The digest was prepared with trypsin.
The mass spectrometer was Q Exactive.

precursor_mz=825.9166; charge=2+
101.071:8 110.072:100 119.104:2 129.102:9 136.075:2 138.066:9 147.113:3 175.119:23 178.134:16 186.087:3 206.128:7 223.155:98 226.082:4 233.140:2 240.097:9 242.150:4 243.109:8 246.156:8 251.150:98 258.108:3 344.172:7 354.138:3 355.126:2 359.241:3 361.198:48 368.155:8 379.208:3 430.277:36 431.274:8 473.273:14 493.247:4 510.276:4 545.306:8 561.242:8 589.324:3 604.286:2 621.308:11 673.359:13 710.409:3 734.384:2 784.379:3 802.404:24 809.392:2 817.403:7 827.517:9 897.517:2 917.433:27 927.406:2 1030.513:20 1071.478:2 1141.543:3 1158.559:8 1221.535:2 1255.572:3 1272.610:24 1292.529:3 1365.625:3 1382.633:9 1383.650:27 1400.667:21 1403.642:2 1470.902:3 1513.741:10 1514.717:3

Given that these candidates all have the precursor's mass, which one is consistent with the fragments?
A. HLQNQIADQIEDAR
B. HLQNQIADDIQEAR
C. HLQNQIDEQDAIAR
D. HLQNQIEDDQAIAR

Answer: C
Matched b and y ions stand at 13 for A, 13 for B, 19 for C and 17 for D.

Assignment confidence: firm
Identified fragments: 175.119 -> y1, 246.156 -> y2, 359.241 -> y3, 430.277 -> y4, 545.306 -> y5, 673.359 -> y6, 802.404 -> y7, 917.433 -> y8, 1030.513 -> y9, 1158.559 -> y10, 1272.610 -> y11, 1400.667 -> y12, 1513.741 -> y13, 251.150 -> b2, 379.208 -> b3, 493.247 -> b4, 621.308 -> b5, 734.384 -> b6, 1221.535 -> b10, 1141.543 -> y10-NH3, 1255.572 -> y11-NH3, 1383.650 -> y12-NH3, 233.140 -> b2-H2O, 361.198 -> b3-H2O, 604.286 -> b5-NH3, 223.155 -> a2, 817.403 -> prec-NH3++, 240.097 -> int EQ-H2O, 242.150 -> int LQ, 243.109 -> int QN, 258.108 -> int EQ, 101.071 -> imm(Q), 110.072 -> imm(H)